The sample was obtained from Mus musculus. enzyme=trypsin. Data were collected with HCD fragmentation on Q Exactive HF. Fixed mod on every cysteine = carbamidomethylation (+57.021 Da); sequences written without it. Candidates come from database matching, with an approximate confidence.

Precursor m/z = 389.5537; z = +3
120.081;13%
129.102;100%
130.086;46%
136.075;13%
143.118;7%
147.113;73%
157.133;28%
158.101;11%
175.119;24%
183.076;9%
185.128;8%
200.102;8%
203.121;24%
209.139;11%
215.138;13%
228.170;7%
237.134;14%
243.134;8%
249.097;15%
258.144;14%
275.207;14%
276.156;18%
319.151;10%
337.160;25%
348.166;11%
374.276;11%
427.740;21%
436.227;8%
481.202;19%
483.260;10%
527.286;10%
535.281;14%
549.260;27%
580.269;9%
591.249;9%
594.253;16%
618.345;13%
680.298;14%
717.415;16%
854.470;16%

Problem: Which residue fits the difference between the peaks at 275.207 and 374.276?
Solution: The residue matching the gap of 99.069 is valine (V), residue mass 99.068.

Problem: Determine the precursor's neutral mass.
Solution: Mass (neutral) 1165.639 Da, computed as (m/z − 1.00728) × 3.

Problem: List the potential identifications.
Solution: IAQHVEDVKK (near certain)

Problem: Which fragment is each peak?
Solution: y1-H2O at 129.102; y1 at 147.113; y1-NH3 at 130.086; a2 at 157.133; int(AQH) at 337.160; y7 2+ at 427.740; int(HVED) at 481.202; y6 at 717.415; y7 at 854.470; y2 at 275.207; y5 at 618.345; y3 at 374.276; y9 2+ at 527.286; y8-NH3 2+ at 483.260; int(AQHV) at 436.227; b2 at 185.128